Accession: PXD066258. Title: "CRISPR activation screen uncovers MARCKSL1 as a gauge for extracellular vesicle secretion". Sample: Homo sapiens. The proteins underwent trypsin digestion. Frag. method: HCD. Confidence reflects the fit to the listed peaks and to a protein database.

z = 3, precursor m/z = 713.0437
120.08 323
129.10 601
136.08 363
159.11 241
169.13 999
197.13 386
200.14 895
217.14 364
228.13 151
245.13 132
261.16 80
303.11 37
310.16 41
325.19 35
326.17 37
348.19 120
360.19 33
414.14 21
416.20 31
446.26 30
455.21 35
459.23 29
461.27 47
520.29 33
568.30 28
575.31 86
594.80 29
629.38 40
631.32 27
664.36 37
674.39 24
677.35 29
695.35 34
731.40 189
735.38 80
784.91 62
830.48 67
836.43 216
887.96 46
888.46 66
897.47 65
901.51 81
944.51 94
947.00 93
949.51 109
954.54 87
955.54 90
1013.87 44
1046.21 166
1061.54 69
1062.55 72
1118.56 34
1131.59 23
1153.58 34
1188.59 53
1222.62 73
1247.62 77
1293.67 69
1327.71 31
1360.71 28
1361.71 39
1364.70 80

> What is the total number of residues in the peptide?
Residue count: 19.

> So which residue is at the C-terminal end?
It is arginine (R).

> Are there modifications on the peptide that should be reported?
Yes. The peptide carries the following: carbamidomethylation on C10.

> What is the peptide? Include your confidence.
MIVDVSKAAC[Carbamidomethyl]ILTSQTLMR
Confidence in the match: 99%

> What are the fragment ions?
217.14 a2+; 836.43 y7+; 245.13 b2+; 949.51 y8+; 947.00 y17++; 1364.70 y12+; 735.38 y6+; 1222.62 y10+; 1293.67 y11+; 888.46 y16-H2O++; 897.47 y16++; 520.29 y4+; 459.23 b4+; 631.32 y5-NH3+

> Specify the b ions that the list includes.
b2 and b4.

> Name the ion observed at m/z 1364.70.
The peak at m/z 1364.70 is y12+: the last 12 residues (AACILTSQTLMR), charge 1+.

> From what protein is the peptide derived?
Disco-interacting protein 2 homolog B (DIP2B, Q9P265), residues 1093 to 1111.